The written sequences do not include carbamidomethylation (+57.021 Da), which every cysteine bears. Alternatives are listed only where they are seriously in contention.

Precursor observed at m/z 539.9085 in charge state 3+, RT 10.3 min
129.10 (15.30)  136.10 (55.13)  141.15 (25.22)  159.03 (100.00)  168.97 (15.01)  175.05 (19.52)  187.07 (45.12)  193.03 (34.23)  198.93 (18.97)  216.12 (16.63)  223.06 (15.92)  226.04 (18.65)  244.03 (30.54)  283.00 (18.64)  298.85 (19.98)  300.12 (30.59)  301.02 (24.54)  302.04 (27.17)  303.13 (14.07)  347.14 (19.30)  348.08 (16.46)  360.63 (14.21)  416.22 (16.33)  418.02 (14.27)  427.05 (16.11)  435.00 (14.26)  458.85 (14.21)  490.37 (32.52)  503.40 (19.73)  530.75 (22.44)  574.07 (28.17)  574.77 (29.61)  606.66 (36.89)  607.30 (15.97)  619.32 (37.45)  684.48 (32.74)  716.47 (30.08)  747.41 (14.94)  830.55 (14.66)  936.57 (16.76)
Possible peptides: {"DAGYSTEM[Oxidation]KEESVR": "99%"}
Modifications: oxidation on M8; Elemental formula: C65H104N18O28S; Intensity explained: 47%; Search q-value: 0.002; Neutral mass: 1616.704 Da; Residues the ladder does not order: D1-A2, S5-M8, E11-V13
Marked peaks:
129.10 (15.30)[?]  136.10 (55.13)[imm(Y)]  141.15 (25.22)[?]  159.03 (100.00)[a2+]  168.97 (15.01)[b2-H2O+]  175.05 (19.52)[y1+]  187.07 (45.12)[b2+]  193.03 (34.23)[?]  198.93 (18.97)[?]  216.12 (16.63)[a3+]  223.06 (15.92)[?]  226.04 (18.65)[b3-H2O+]  244.03 (30.54)[b3+]  283.00 (18.64)[?]  298.85 (19.98)[?]  300.12 (30.59)[?]  301.02 (24.54)[?]  302.04 (27.17)[?]  303.13 (14.07)[?]  347.14 (19.30)[?]  348.08 (16.46)[?]  360.63 (14.21)[?]  416.22 (16.33)[?]  418.02 (14.27)[?]  427.05 (16.11)[?]  435.00 (14.26)[?]  458.85 (14.21)[?]  490.37 (32.52)[y4+]  503.40 (19.73)[y8-H2O++]  530.75 (22.44)[?]  574.07 (28.17)[?]  574.77 (29.61)[?]  606.66 (36.89)[y10++]  607.30 (15.97)[?]  619.32 (37.45)[y5+]  684.48 (32.74)[?]  716.47 (30.08)[y12++]  747.41 (14.94)[y6+]  830.55 (14.66)[?]  936.57 (16.76)[?]

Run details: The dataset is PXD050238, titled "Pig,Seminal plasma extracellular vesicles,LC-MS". The sample originates from Sus scrofa domesticus. Conditions of this sample: strain: Yorkshire; material: seminal plasma extracellular vesicles; extract: ultracentrifugation-isolated vesicles, urea lysis, FASP trypsin digest. The proteins had been digested by trypsin. Instrument used: Orbitrap Fusion. Fragmentation used: HCD. Fragment m/z values are accurate only to about 0.5.